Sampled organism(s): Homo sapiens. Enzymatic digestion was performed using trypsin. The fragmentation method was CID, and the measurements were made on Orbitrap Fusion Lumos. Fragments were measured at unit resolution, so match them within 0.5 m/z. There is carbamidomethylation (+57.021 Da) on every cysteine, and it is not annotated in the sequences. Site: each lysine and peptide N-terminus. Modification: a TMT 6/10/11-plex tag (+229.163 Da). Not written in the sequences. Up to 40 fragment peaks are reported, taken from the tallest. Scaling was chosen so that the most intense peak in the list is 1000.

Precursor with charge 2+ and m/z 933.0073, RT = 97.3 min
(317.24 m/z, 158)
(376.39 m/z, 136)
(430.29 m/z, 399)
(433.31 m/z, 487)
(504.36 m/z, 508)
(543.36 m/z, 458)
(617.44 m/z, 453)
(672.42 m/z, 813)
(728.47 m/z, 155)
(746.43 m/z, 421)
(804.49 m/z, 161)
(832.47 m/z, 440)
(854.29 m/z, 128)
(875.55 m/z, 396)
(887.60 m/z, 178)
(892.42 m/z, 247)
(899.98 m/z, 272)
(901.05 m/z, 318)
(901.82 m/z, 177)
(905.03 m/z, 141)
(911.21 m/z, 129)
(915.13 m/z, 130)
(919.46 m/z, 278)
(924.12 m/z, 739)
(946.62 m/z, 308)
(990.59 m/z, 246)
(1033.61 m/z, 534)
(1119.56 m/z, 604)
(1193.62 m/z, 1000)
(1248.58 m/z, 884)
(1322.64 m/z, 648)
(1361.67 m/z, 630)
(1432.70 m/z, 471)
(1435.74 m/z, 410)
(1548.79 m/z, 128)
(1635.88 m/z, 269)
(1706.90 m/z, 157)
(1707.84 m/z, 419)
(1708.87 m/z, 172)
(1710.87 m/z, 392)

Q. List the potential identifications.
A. SLLECSAEEIAGK
Posterior probability: 0.99
Other possibilities: none

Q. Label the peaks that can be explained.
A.
* 1193.62 = y9
* 1248.58 = b9
* 672.42 = b4
* 924.12 = precursor-H2O++
* 1322.64 = y10
* 1361.67 = b10
* 1119.56 = b8
* 1033.61 = y8
* 504.36 = y3
* 433.31 = y2
* 1432.70 = b11
* 543.36 = b3
* 617.44 = y4
* 832.47 = b5
* 746.43 = y5
* 1435.74 = y11
* 430.29 = b2
* 875.55 = y6
* 946.62 = y7
* 919.46 = b6
* 990.59 = b7
* 804.49 = a5
* 317.24 = b1
* 728.47 = y5-H2O
* 376.39 = y1
* 1548.79 = y12

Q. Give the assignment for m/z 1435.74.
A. For m/z 1435.74, the assignment is y11: the last 11 residues (LECSAEEIAGK), charge 1+.

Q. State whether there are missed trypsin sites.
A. Missed cleavages: none.